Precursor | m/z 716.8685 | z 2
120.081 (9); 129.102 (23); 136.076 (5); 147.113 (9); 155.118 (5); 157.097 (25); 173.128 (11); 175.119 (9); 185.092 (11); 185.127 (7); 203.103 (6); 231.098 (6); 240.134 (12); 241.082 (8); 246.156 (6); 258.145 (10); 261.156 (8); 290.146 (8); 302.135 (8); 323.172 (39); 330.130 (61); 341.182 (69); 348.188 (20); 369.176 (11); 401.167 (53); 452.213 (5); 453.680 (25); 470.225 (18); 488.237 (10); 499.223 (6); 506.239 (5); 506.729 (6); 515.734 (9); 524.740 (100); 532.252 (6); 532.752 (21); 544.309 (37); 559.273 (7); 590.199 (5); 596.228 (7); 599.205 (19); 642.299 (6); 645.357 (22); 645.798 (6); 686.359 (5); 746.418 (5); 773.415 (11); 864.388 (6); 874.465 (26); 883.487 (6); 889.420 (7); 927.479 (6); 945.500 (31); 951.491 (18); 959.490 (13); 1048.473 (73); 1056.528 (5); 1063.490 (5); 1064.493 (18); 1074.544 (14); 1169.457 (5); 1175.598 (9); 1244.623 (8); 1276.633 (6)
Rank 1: [Carbamyl]-LTTEATQTPVSNK, probability 99%
Modifications: carbamylation on the N-terminus | Formula: C59H101N17O24 | Precursor mass error: +1.3 ppm | Cleavages seen: 11 of 12 | Protein: Nucleolar and spindle-associated protein 1 (NUSAP1, Q9BXS6) | Residues: 342-354 | Taxon: Homo sapiens | Order not shown by the fragments: P9-V10
Fragment matches:
120.081 (9) (?); 129.102 (23) (a1); 136.076 (5) (?); 147.113 (9) (y1); 155.118 (5) (?); 157.097 (25) (b1); 173.128 (11) (?); 175.119 (9) (?); 185.092 (11) (?); 185.127 (7) (?); 203.103 (6) (?); 231.098 (6) (?); 240.134 (12) (b2-18); 241.082 (8) (?); 246.156 (6) (?); 258.145 (10) (b2); 261.156 (8) (y2); 290.146 (8) (?); 302.135 (8) (internal TEA); 323.172 (39) (?); 330.130 (61) (?); 341.182 (69) (b3-18); 348.188 (20) (y3); 369.176 (11) (?); 401.167 (53) (?); 452.213 (5) (?); 453.680 (25) (?); 470.225 (18) (b4-18); 488.237 (10) (b4); 499.223 (6) (?); 506.239 (5) (?); 506.729 (6) (?); 515.734 (9) (?); 524.740 (100) (?); 532.252 (6) (?); 532.752 (21) (?); 544.309 (37) (y5); 559.273 (7) (b5); 590.199 (5) (?); 596.228 (7) (?); 599.205 (19) (?); 642.299 (6) (?); 645.357 (22) (y6); 645.798 (6) (?); 686.359 (5) (?); 746.418 (5) (?); 773.415 (11) (y7); 864.388 (6) (?); 874.465 (26) (y8); 883.487 (6) (?); 889.420 (7) (b8); 927.479 (6) (?); 945.500 (31) (y9); 951.491 (18) (?); 959.490 (13) (?); 1048.473 (73) (?); 1056.528 (5) (y10-18); 1063.490 (5) (?); 1064.493 (18) (?); 1074.544 (14) (y10); 1169.457 (5) (?); 1175.598 (9) (y11); 1244.623 (8) (?); 1276.633 (6) (y12)

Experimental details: Sampled organism(s): Homo sapiens. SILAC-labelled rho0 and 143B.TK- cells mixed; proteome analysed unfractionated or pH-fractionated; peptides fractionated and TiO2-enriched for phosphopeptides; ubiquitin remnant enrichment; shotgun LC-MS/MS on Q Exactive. Protease: trypsin. Fragmentation | HCD.